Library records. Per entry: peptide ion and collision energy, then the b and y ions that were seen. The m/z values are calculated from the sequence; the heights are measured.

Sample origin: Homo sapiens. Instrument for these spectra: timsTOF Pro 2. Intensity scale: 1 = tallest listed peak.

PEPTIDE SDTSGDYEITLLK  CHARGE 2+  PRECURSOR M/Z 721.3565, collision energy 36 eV
260.197 0.74 y2
304.114 0.38 b3
373.281 0.60 y3
448.167 0.29 b5
474.329 1.00 y4
563.194 0.30 b6
587.413 0.36 y5
716.455 0.31 y6
726.258 0.27 b7
855.300 0.45 b8
879.519 0.51 y7
968.384 0.24 b9
994.546 0.46 y8
1051.567 0.89 y9
1138.599 0.84 y10
1239.647 0.46 y11

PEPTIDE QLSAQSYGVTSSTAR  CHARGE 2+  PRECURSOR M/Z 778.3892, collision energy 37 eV
615.310 0.08 b6
622.315 0.27 y6
778.373 0.44 b7
778.405 0.75 y8
941.469 1.00 y9
1028.501 0.83 y10
1156.559 0.79 y11
1314.628 0.43 y13

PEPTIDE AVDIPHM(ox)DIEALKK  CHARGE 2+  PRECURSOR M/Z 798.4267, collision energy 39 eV
286.140 0.44 b3
399.224 0.60 b4
588.372 0.60 y5
633.336 1.00 b6
701.456 0.30 y6
816.483 0.50 y7
1008.482 0.80 b9
1100.577 0.49 y9
1137.525 0.70 b10
1197.630 0.55 y10
1321.646 0.45 b12

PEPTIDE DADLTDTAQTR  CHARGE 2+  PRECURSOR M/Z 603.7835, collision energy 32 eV
302.098 0.29 b3
415.182 0.37 b4
475.262 0.19 y4
516.230 0.19 b5
576.310 0.32 y5
691.337 0.66 y6
732.305 0.22 b7
792.385 1.00 y7
803.342 0.19 b8
905.469 0.22 y8
1020.496 0.47 y9
1091.533 0.15 y10

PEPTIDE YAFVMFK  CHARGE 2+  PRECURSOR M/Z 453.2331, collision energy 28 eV
294.181 0.42 y2
425.222 0.62 y3
524.290 0.27 y4
671.359 1.00 y5
742.396 0.61 y6

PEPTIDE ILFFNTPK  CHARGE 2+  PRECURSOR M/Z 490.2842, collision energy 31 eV
244.166 0.42 y2
459.256 0.47 y4
606.325 0.66 y5
736.403 0.04 b6
753.393 1.00 y6
866.477 0.32 y7